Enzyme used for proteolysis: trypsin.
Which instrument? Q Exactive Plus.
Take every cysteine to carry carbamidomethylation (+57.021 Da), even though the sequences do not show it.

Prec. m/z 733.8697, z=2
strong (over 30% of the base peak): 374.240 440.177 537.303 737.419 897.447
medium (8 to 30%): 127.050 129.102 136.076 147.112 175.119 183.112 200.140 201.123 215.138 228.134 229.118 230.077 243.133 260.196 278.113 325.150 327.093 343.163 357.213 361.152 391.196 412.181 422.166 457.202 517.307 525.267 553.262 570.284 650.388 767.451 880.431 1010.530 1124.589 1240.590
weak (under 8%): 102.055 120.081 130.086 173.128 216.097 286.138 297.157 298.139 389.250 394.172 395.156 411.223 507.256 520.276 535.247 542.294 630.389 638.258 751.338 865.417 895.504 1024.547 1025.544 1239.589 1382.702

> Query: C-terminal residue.
Residue: lysine (K).

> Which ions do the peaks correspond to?
y1 = 147.112, y2 = 260.196, y3 = 374.240, y4 = 537.303, y5 = 650.388, y6 = 737.419, y7 = 897.447, y8 = 1010.530, y10 = 1239.589, b3 = 228.134, b4 = 343.163, b5 = 457.202, b6 = 570.284, y1-H2O = 129.102, y1-NH3 = 130.086, y3-NH3 = 357.213, y4-NH3 = 520.276, y7-NH3 = 880.431, b4-H2O = 325.150, b5-NH3 = 440.177, b6-NH3 = 553.262, a3 = 200.140, a6 = 542.294, internal SI-CO = 173.128, internal SI-H2O = 183.112, internal SI = 201.123, internal LD = 229.118, internal DN = 230.077, internal YN = 278.113, internal GLD = 286.138, internal ICS = 361.152, internal IYN = 391.196, immonium Y = 136.076, y10 M+1 = 1240.590

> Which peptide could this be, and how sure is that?
1. GGLDNICSIYNLK	0.99

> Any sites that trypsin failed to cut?
Zero.

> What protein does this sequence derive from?
Guanine nucleotide-binding protein subunit beta-4 (Gnb4, P29387), residues 115 to 127; the same sequence is also encoded elsewhere (other genes: 1).